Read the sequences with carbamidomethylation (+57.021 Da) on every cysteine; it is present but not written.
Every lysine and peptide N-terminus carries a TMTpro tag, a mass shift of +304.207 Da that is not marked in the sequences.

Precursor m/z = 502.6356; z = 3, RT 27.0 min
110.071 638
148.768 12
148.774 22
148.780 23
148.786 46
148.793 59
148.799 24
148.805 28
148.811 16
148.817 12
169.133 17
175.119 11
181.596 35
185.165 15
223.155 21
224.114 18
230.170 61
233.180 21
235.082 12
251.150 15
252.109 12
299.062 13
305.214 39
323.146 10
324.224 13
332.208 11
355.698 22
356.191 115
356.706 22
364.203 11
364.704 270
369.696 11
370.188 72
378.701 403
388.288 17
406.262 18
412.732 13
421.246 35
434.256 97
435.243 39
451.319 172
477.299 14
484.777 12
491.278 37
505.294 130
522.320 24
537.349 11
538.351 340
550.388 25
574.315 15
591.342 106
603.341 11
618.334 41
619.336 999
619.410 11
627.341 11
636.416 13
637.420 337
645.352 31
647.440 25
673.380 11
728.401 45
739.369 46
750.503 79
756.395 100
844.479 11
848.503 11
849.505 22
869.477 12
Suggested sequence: EANHLVSK
Estimated confidence: 0.99
Modified residues: only the fixed ones | Chemical formula: C54[13C]14H114N14[15N]4O19 | Monoisotopic mass: 1504.8859 Da | Mass error: -0.6 ppm | Explained intensity: 75% | Bonds covered: 7 of 7 | Protein match: Cytochrome P450 1A2 (Cyp1a2, P00186) | Residues: 167-174 | Taxon: Mus musculus | Residues the ladder does not order: none
Fragment assignments: 619.336 b3+, 110.071 immonium H, 378.701 b4++, 538.351 y2+, 637.420 y3+, 451.319 y1+, 505.294 b2+, 591.342 a3+, 756.395 b4+, 434.256 b1+, 750.503 y4+, 370.188 b4-NH3++, 739.369 b4-NH3+, 728.401 a4+, 435.243 b5++, 305.214 whole tag, 223.155 int HL-CO, 406.262 a1+, 224.114 int NH-CO, 251.150 int HL, 477.299 a2+, 869.477 b5+, 252.109 int NH, 484.777 b6++, 369.696 b4-H2O++, 619.410 y3-H2O+, 323.146 int ANH

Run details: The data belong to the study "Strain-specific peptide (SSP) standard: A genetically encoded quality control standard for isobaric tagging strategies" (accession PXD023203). The sample was taken from Mus musculus. Experimental condition: material: liver; mixed channels: liver from 8 mouse strains (129S1/SvImJ, A/J, C57BL/6J, CAST/EiJ, NOD/ShiLtJ, NZO/HlLtJ, PWK/PhJ, WSB/EiJ). Peptides were produced with trypsin as the protease. Which instrument and fragmentation? Orbitrap Eclipse and HCD.